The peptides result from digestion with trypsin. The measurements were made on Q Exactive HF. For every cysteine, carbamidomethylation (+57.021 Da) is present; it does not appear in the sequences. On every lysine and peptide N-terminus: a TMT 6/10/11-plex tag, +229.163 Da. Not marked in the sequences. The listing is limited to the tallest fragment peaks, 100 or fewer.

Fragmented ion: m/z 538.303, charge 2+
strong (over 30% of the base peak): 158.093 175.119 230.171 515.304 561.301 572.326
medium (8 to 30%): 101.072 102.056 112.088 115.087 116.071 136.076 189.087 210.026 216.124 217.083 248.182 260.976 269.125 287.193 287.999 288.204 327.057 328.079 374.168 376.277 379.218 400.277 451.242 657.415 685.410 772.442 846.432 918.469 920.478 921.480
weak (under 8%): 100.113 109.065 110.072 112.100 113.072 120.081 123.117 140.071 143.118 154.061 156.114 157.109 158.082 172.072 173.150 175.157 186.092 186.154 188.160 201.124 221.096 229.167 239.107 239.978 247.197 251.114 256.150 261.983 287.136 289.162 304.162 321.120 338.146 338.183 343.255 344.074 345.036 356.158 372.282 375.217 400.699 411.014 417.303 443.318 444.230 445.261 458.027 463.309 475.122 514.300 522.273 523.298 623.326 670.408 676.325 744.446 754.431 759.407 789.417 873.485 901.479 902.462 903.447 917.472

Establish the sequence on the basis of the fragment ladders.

Taking the precursor at m/z 538.303 with its charge of 2+, we get a neutral mass of 1074.591 Da.

y series, reading in from the C-terminus, initial value water plus a proton (19.018):
y1 175.119: +156.101 = R
y2 304.162: +129.043 = E
y? 561.301: +257.139 = perhaps R + T (order unknown)
y? 676.325: +115.024 = D
y? 789.417: +113.092 = L/I
Difference between MH+ and the last y ion: 286.18 = G with the terminal +229.16

b ions read from the N-terminal end; the starting point is a proton (1.007):
b1 287.193: +286.186 = G with the terminal +229.16
b2 400.277: +113.084 = L/I
b3 515.304: +115.027 = D
b4 572.326: +57.022 = G
b5 685.410: +113.084 = L/I
b6 772.442: +87.032 = S
b7 901.479: +129.037 = E
Last b -> MH+ - H2O (whole peptide): 156.11 = R

matched_peptide = GLDGLSER; calculated_mass = 1074.587 Da. The mass differences alone cannot distinguish L from I.

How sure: 99%
Peaks accounted for: 102.056 = E immonium, 112.088 = R-17 immonium, 157.109 = y1-18, 158.093 = y1-17, 175.119 = y1, 230.171 = intact tag, 287.136 = y2-17, 287.193 = b1, 304.162 = y2, 372.282 = a2, 374.168 = y3-17, 400.277 = b2, 515.304 = b3, 561.301 = y5, 572.326 = b4, 657.415 = a5, 676.325 = y6, 685.410 = b5, 744.446 = a6, 754.431 = b6-18, 772.442 = b6, 789.417 = y7, 873.485 = a7, 901.479 = b7